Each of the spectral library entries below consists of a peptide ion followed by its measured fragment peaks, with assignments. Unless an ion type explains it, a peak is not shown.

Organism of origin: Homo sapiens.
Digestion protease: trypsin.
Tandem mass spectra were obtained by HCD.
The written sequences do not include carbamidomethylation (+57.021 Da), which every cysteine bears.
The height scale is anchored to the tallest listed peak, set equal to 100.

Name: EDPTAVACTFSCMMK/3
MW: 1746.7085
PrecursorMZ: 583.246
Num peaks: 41
102.056 11 a1
104.054 12 Imm-M
120.081 71 Imm-F
129.103 21 y1-H2O
130.087 20 y1-NH3
133.044 60 Imm-C(cam)
143.118 18 internal-AV-CO
147.113 35 y1
155.082 8 internal-TA-H2O
171.113 39 internal-AV
173.093 13 internal-TA
181.098 20 internal-PT-H2O
199.109 21 internal-PT
217.083 16 a2
227.067 28 b2-H2O
232.076 15 internal-AC
242.151 11 internal-AVA
245.078 19 b2
248.071 13 internal-SC
252.135 23 internal-PTA-H2O
270.146 28 internal-PTA
272.162 17 internal-TAV
278.154 27 y2
369.214 29 internal-PTAV
379.113 17 internal-SCM
395.141 8 internal-FSC
409.195 19 y3
425.167 15 b4-H2O
440.253 15 internal-PTAVA
443.686 26 y7-H2O^2
496.205 39 b5-H2O
514.216 30 b5
569.226 28 y4
595.272 21 b6-H2O
613.285 50 b6
656.258 100 y5
684.322 19 b7
803.328 78 y6
904.376 69 y7
1064.409 22 y8
1135.443 13 y9
Certainty: confident

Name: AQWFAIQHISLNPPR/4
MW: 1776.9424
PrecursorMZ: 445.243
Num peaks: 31
101.072 8 Imm-Q
110.072 40 Imm-H
120.081 43 Imm-F
159.092 66 Imm-W
172.108 7 a2
175.119 61 y1
183.077 39 b2-NH3
185.116 24 y3^2
191.117 6 internal-FA-CO
200.103 67 b2
219.113 7 internal-FA
223.156 6 internal-HI-CO
251.150 11 internal-HI
255.145 13 y2-NH3
272.172 58 y2
306.160 19 internal-WF-CO
334.154 7 internal-WF
351.213 13 y3-H2O
352.197 21 y3-NH3
369.224 100 y3
379.209 13 internal-IQH
386.182 6 b3
405.191 4 internal-WFA
450.244 7 internal-AIQH
466.241 6 y4-NH3
483.268 15 y4
516.231 4 b4-NH3
579.325 7 y5-NH3
683.387 19 y6
779.434 6 y7-NH3
796.476 8 y7
Certainty: confident

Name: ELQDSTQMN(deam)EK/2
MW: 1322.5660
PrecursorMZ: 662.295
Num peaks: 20
101.072 43 Imm-Q
129.103 20 y1-H2O
147.113 17 y1
215.139 100 a2
225.124 56 b2-H2O
242.151 10 internal-LQ
243.136 14 b2
244.093 20 internal-QD
258.146 21 y2-H2O
276.155 40 y2
353.183 50 b3-H2O
391.183 16 y3
522.226 16 y4
532.225 66 y9-H2O^2
650.288 34 y5
751.337 30 y6
838.355 58 y7
953.391 93 y8
1064.419 21 y9-NH3
1081.436 58 y9
Certainty: confident

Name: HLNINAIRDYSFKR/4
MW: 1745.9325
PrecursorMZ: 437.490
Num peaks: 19
110.072 67 Imm-H
120.082 63 Imm-F
136.076 38 Imm-Y
158.093 5 y1-NH3
175.120 100 y1
200.140 18 internal-LN-CO
223.156 30 a2
228.135 14 internal-LN
251.151 66 b2
303.215 21 y2
347.185 71 b3-H2O
365.195 30 b3
450.283 33 y3
478.282 23 b4
537.317 19 y4
578.321 6 y9^2
635.339 10 y10^2
700.381 12 y5
815.409 5 y6
Certainty: confident

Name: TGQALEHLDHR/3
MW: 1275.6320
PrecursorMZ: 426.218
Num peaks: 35
101.071 19 Imm-Q
102.055 4 Imm-E
110.072 18 Imm-H
131.082 23 a2
141.066 4 b2-H2O
157.134 8 internal-AL-CO
158.092 4 y1-NH3
159.076 28 b2
175.119 25 y1
185.128 6 internal-AL
186.087 13 internal-GQ
249.098 2 internal-EH-H2O
257.125 8 internal-GQA
267.110 4 internal-EH
287.135 4 b3
294.167 6 y2-H2O
312.178 100 y2
339.177 14 y5^2
366.176 7 internal-HLD
380.194 2 internal-LEH
394.692 5 y6-H2O^2
403.699 6 y6^2
451.232 3 y7-H2O^2
460.241 9 y7^2
495.219 4 internal-EHLD
495.760 11 y8^2
540.288 11 y4
550.784 5 y9-H2O^2
551.279 15 y9-NH3^2
579.786 2 y10-NH3^2
588.302 12 y10^2
677.347 18 y5
788.382 3 y6-H2O
806.388 13 y6
919.483 7 y7
Certainty: confident

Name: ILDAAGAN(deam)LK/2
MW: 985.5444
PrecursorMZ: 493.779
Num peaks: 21
129.102 25 y1-H2O
130.086 10 y1-NH3
147.113 28 y1
187.071 7 internal-DA
199.180 100 a2
201.124 10 internal-LD-CO
227.175 20 b2
229.118 9 internal-LD
242.186 6 y2-H2O
258.108 12 internal-DAA
260.197 83 y2
300.156 8 internal-LDA
315.130 19 internal-DAAG
342.203 11 b3
375.224 29 y3
446.260 8 y4
503.282 19 y5
574.320 15 y6
645.356 15 y7
760.383 38 y8
873.467 17 y9
Certainty: confident